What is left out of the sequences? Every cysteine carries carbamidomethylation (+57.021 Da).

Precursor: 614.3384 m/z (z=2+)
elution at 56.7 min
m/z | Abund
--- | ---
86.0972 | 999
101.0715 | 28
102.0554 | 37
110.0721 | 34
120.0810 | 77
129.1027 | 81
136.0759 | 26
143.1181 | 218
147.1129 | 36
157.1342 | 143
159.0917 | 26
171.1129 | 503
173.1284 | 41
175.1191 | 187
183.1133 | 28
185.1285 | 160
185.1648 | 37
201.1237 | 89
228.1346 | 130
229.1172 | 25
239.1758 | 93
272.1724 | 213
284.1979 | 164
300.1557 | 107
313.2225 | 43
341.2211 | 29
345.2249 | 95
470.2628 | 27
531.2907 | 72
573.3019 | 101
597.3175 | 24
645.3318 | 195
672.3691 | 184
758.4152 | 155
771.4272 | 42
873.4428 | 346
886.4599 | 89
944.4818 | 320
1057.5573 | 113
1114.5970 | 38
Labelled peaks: 175.1191 is y1 +R | 345.2249 is y3 +AV | 531.2907 is y5 +AD | 645.3318 is y6 +N | 758.4152 is y7 +I | 873.4428 is y8 +D | 944.4818 is y9 +A | 1057.5573 is y10 +L | 171.1129 is b2 +VA | 284.1979 is b3 +L | 470.2628 is b5 +AD | 143.1181 is a2 | 157.1342 is internal-AL-CO | 185.1285 is internal-AL | 201.1237 is internal-DI-CO | 228.1346 is internal-IN | 229.1172 is internal-DI | 300.1557 is internal-LAD | 86.0972 is imm L/I
Candidates, best first:
  VALADINADAVR, probability 0.99
Modifications: none
Chemical formula: C52H90N16O18
Theoretical neutral mass: 1226.6619 Da
Precursor error: +0.3 ppm
Share of listed intensity explained: 76%
Cleavages seen: 8 of 11
Residues the ladder does not order: V1-A2, A8-D9, A10-V11

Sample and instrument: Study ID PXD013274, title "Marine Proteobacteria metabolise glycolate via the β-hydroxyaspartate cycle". The sample was taken from Paracoccus denitrificans PD1222. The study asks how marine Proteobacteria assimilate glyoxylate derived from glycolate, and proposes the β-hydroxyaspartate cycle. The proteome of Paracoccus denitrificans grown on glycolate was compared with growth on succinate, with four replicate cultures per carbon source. The protein sample was treated with trypsin for digestion. MS instrument: Q Exactive.